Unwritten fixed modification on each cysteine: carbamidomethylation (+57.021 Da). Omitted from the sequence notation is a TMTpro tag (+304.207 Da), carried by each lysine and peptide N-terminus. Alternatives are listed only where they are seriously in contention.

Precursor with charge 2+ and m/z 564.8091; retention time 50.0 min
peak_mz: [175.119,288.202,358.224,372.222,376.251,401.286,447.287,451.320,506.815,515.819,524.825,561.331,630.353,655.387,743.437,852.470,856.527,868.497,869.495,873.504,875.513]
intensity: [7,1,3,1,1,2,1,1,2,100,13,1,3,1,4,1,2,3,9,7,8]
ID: AANS(+79.97)LLR, confident, 99%
Mods: phosphorylation on S4 | Molecular formula: C39[13C]7H83N12[15N]2O16P | Calculated monoisotopic mass: 1127.6025 Da | Backbone bonds with an ion: 6 of 6 | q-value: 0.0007 | Protein: Guanine nucleotide-binding protein-like 1 (GNL1, P36915) | Location: 501-507 | Residues the ladder does not order: none
Labelled peaks:
mz,ion
175.119,y1+
288.202,y2+
401.286,y3+
376.251,b1+
447.287,b2+
561.331,b3+
655.387,y6-H3PO4+
630.353,b4-H3PO4+
743.437,b5-H3PO4+
856.527,b6-H3PO4+
515.819,prec-H3PO4++

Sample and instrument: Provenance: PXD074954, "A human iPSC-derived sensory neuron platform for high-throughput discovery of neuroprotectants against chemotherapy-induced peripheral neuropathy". Origin (species): Homo sapiens. Experimental condition: run type: fraction series; extract: Fe-NTA phosphopeptide enrichment; fraction: 6. Proteins were subjected to digestion with trypsin. Precursors were fragmented using HCD; instrument: Orbitrap Ascend.